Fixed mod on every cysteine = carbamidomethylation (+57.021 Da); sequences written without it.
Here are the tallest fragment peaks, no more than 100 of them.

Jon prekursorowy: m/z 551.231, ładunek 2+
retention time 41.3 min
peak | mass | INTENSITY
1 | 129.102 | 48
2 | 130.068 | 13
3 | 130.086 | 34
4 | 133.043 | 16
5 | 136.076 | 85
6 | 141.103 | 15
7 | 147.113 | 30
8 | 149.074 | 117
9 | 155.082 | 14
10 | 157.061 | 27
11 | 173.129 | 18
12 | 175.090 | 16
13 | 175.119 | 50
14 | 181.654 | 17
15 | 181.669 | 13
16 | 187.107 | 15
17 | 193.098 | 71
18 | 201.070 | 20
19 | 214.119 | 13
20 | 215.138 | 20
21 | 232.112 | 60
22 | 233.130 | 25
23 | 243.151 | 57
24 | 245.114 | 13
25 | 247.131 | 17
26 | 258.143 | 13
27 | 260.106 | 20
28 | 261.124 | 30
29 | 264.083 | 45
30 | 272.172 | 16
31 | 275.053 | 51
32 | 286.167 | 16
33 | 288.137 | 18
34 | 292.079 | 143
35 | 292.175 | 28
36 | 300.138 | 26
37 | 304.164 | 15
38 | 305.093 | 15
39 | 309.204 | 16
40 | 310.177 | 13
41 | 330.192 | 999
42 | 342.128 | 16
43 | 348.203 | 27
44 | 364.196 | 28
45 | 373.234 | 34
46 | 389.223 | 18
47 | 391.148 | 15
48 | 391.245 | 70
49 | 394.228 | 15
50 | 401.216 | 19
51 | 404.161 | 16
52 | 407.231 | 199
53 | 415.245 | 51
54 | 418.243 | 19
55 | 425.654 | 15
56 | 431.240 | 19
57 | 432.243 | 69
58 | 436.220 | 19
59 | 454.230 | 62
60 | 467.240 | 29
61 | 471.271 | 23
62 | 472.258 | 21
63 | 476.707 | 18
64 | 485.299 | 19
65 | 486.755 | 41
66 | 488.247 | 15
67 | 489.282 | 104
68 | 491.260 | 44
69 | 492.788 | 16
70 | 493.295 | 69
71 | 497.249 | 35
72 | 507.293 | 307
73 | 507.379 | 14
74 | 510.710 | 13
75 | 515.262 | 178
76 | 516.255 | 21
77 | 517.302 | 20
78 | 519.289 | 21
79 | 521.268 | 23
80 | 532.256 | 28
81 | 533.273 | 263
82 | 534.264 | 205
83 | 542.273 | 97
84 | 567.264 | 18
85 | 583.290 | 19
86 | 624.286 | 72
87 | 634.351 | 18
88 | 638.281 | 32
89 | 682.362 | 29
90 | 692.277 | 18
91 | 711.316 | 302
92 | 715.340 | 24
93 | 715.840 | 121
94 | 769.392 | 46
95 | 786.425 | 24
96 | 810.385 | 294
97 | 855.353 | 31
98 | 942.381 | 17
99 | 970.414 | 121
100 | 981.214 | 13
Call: MCVSGCPYK, probability 0.99
Modifications: only the fixed ones | Monoisotopic mass: 1100.4453 Da | Cleavages seen: 8 of 8 | From protein: Probable respiratory nitrate reductase (Beta chain) NarH (narH, O06560) | Measured neutral mass: 1100.447 Da
Annotation: y1-H2O = 129.102 | y1-NH3 = 130.086 | imm C(cam) = 133.043 | imm Y = 136.076 | y1 = 147.113 | a2 = 264.083 | b2 = 292.079 | internal SGC = 305.093 | y2 = 310.177 | b3 = 391.148 | internal CVSG = 404.161 | y3 = 407.231 | y8-H2O 2+ = 476.707 | y4 = 567.264 | y5 = 624.286 | y6 = 711.316 | y7 = 810.385 | y8 = 970.414

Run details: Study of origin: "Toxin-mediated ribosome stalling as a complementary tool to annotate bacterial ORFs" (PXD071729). The sample is from Mycobacterium tuberculosis H37Rv. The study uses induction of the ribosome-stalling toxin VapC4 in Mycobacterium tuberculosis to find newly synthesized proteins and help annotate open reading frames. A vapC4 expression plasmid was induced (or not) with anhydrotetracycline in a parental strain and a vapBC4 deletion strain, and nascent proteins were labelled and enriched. Proteins were digested with trypsin. Data acquired on Orbitrap Eclipse.